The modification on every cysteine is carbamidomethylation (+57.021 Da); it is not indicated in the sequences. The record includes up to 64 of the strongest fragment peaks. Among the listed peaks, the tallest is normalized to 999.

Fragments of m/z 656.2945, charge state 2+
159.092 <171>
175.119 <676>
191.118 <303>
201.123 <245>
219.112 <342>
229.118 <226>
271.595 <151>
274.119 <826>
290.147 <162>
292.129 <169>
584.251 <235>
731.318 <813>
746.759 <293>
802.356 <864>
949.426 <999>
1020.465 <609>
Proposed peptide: GSFAFAFFM[Oxidation]DR
Certainty: 99%
Modifications: oxidation on M9 | Precursor error: -0.7 ppm | Bonds covered: 7 of 10 | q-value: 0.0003 | Precursor neutral mass: 1310.574 Da | Residues the ladder does not order: G1-F3, F8-M9
What each peak is: y1 175.12, FA-CO internal 191.12, FA internal 219.11, b3-H2O 274.12, y2 290.15, b3 292.13, y4 584.25, y5 731.32, y6 802.36, y7 949.43, y8 1020.47

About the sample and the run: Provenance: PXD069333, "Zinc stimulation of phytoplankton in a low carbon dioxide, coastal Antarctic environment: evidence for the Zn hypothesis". Protease used: trypsin. The data come from Orbitrap Fusion.